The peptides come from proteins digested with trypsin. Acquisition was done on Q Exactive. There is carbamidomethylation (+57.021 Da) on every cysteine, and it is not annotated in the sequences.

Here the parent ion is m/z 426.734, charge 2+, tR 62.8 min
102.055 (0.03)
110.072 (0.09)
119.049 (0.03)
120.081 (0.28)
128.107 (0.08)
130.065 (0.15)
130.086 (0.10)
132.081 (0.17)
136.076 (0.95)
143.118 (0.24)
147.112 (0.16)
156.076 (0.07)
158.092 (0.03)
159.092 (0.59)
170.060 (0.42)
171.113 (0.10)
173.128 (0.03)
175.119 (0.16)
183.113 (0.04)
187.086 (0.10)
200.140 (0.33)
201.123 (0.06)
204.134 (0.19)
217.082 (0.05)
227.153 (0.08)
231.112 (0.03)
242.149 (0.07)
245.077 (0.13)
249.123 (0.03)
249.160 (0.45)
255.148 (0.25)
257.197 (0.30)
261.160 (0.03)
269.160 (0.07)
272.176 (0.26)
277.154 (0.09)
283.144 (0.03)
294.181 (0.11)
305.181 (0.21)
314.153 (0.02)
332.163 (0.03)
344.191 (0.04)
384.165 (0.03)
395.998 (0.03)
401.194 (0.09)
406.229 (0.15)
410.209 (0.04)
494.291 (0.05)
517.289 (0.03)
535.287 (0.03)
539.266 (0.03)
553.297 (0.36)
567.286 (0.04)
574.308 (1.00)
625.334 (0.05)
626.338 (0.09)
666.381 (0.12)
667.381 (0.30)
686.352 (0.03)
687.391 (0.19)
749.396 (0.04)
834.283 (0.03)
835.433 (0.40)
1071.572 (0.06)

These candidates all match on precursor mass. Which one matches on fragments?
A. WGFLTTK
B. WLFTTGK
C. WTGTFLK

B fits best.

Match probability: 0.99
Peak annotations: 159.09 is Imm-W | 553.30 is y5 | 120.08 is Imm-F | 272.18 is a2 | 305.18 is y3 | 204.13 is y2 | 147.11 is y1 | 406.23 is y4 | 666.38 is y6 | 130.09 is y1-NH3 | 277.15 is y5(2+) | 535.29 is y5-H2O